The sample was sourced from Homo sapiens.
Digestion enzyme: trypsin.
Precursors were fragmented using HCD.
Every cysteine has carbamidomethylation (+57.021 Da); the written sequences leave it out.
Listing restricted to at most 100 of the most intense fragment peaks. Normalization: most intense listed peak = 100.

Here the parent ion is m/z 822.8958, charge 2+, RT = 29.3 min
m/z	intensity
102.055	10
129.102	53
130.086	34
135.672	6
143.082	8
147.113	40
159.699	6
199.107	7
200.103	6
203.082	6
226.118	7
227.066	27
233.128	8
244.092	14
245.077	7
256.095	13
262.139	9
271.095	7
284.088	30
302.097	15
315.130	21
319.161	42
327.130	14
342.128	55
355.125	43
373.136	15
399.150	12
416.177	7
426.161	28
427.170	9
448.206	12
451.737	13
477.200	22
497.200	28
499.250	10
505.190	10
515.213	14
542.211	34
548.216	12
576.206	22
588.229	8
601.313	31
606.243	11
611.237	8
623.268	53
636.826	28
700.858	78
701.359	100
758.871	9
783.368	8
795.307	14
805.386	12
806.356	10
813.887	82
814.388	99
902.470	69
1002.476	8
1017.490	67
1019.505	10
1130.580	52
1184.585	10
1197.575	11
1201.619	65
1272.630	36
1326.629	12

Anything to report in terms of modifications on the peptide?
Yes, the peptide bears deamidation on N2.

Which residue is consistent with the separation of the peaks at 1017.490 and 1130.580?
The peaks are 113.090 apart, matching leucine or isoleucine (L/I) with residue mass 113.084.

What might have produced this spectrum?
{"EN[Deamidated]GAAALDGRLQEGDK": "99%"}

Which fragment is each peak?
102.055: a1
129.102: y1-H2O
130.086: y1-NH3
143.082: int. AA
147.113: y1
200.103: int. GAA
227.066: b2-H2O
244.092: int. N[Deamidated]GA
245.077: b2
262.139: y2
284.088: b3-H2O
302.097: b3
315.130: int. QEG
319.161: y3
355.125: b4-H2O
373.136: b4
426.161: b5-H2O
448.206: y4
451.737: y8^2
497.200: b6-H2O
515.213: b6
601.313: y11^2
636.826: y12^2
700.858: y14^2
701.359: y14^2 M+1
813.887: precursor-H2O^2
814.388: precursor-NH3^2
902.470: y8
1017.490: y9
1130.580: y10
1184.585: y11-NH3
1197.575: b12
1201.619: y11
1326.629: b13

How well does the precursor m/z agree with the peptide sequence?
Referenced to the computed m/z of 822.8948, the error is +1.2 ppm.

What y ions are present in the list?
y1, y2, y3, y4, y8, y9, y10, y11, y12 and y14.

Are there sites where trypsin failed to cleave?
1, located after R10.

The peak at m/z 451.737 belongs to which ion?
The peak at m/z 451.737 is the ion y8^2, which here means the last 8 residues (GRLQEGDK), charge 2+.